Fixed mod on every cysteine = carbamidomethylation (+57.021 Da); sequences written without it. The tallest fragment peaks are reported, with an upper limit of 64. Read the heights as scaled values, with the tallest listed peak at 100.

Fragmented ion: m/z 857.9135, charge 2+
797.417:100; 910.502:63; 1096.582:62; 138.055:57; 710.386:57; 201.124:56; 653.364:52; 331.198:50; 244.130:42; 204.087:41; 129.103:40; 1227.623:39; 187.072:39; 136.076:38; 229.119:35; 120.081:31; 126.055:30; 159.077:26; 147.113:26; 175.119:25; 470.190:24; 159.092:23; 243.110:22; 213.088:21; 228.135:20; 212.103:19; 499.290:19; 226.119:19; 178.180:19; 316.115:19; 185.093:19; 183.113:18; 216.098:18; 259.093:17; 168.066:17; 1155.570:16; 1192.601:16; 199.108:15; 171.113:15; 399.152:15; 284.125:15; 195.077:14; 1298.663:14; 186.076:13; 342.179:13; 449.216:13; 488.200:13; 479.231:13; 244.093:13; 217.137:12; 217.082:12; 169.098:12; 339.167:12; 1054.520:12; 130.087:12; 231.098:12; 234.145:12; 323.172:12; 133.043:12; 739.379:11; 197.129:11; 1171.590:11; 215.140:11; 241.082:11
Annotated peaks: y9 797.417, y10 910.502, y11 1096.582, y8 710.386, int(IS) 201.124, y7 653.364, y3 331.198, y1-H2O 129.103, y12 1227.623, b2 187.072, a2 159.077, y1 147.113, b5-H2O 470.190, imm W 159.092, int(ET-H2O) 213.088, int(GPG) 212.103, y5 499.290, int(GPA) 226.119, b3 316.115, int(PS) 185.093, int(IS-H2O) 183.113, int(EE) 259.093, b4-H2O 399.152, y13 1298.663, b5 488.200, int(PA) 169.098, y1-NH3 130.087, int(ET) 231.098, y2 234.145, int(PGPA) 323.172, int(EE-H2O) 241.082
Best hit: GEETAMWISGPGPAPSK - near certain
Modifications: none
Chemical formula: C75H115N19O25S
Theoretical neutral mass: 1713.8032 Da
Cleavages seen: 13 of 16
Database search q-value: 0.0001
Measured neutral mass: 1713.812 Da
Residues the ladder does not order: G1-E2, P11-G12, P13-A14

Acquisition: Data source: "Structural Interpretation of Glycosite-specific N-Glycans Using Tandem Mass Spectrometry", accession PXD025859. Proteins reduced (DTT), alkylated (iodoacetamide), trypsin digested twice, desalted on C18/HLB; intact glycopeptides enriched by Oasis MAX and/or ZIC-HILIC in different orders; some treated with exoglycosidases; LC-MS/MS on Orbitrap Fusion Lumos with stepped collision energy. Conditions of this sample: organism: Mus musculus; material: brain; treatment: hexosaminidase. The proteins had been digested by trypsin. MS2 spectra: HCD, acquired on Orbitrap Fusion Lumos.